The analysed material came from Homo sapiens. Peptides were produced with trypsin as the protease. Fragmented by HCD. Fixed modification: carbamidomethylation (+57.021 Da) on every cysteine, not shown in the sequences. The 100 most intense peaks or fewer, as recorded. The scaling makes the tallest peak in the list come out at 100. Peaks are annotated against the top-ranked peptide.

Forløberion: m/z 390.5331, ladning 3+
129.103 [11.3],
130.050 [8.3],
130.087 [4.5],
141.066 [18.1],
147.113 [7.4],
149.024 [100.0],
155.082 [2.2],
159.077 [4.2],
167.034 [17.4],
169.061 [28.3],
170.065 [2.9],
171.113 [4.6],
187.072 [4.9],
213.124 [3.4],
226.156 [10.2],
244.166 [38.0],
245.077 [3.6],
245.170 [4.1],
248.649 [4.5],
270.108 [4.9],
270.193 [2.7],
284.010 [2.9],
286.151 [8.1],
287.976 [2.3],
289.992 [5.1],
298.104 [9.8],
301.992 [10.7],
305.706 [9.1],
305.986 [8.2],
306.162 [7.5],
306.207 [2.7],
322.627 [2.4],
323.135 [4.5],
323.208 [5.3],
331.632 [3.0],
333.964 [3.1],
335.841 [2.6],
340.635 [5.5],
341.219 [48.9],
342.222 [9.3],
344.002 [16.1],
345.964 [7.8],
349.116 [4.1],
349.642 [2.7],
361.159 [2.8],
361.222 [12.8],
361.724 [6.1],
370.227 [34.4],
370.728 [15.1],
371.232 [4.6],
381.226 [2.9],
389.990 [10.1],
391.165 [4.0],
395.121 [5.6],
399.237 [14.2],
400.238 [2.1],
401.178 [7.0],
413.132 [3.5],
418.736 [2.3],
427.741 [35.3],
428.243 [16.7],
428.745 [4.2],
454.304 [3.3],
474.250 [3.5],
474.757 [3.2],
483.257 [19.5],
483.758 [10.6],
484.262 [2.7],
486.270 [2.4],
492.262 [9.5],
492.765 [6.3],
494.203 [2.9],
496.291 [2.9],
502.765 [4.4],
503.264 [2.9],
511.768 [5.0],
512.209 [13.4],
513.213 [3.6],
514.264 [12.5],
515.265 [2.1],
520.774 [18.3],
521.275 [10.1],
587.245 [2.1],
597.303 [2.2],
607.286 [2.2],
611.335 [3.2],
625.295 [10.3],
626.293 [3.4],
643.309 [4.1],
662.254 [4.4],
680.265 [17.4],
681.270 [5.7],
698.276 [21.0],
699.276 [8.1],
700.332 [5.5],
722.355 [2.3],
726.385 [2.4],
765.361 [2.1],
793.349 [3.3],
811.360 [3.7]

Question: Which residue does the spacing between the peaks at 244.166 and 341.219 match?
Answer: Observed 97.053, residue mass 97.053, matched to proline (P).

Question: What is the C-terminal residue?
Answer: K, lysine.

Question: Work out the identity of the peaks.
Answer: y1 at 147.113, y2 at 244.166, y3 at 341.219, y3++ at 171.113, y4 at 454.304, y5++ at 305.706, y6++ at 370.227, y7++ at 427.741, y8++ at 492.262, y9++ at 520.774, b2 at 187.072, y1-H2O at 129.103, y1-NH3 at 130.087, y2-H2O at 226.156, y3-H2O at 323.208, y6-H2O++ at 361.222, y7-H2O++ at 418.736, y8-H2O++ at 483.257, y9-H2O++ at 511.768, b2-H2O at 169.061, b3-H2O at 298.104, b4-H2O at 413.132, b6-H2O at 698.276, b6-H2O++ at 349.642, b7-H2O at 811.360, a2 at 159.077, int(ED) at 245.077, int(RL) at 270.193, int(ER) at 286.151, int(ERL-H2O) at 381.226, int(ERL) at 399.237, int(DER) at 401.178, int(ERLP) at 496.291, int(DERL) at 514.264, b2-H2O isotope at 170.065, y2 isotope at 245.170, y5++ isotope at 306.207, y3 isotope at 342.222, y6-H2O++ isotope at 361.724, y6++ isotope at 370.728, y6++ 2nd isotope at 371.232, int(ERL) isotope at 400.238, y7++ isotope at 428.243, y7++ 2nd isotope at 428.745, y8-H2O++ isotope at 483.758, y8-H2O++ 2nd isotope at 484.262, y8++ isotope at 492.765, int(DERL) isotope at 515.265, y9++ isotope at 521.275, b6-H2O isotope at 699.276

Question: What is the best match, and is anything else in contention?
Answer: EGEDERLPPK (very strong)

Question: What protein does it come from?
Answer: CXADR-like membrane protein (CLMP, Q9H6B4), residues 173 to 182.

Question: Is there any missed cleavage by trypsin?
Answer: Missed after R6; count 1.

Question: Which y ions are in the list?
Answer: y1, y2, y3, y4, y5, y6, y7, y8 and y9.

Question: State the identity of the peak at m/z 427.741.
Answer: The ion at m/z 427.741 is y7++, corresponding to the last 7 residues (DERLPPK), charge 2+.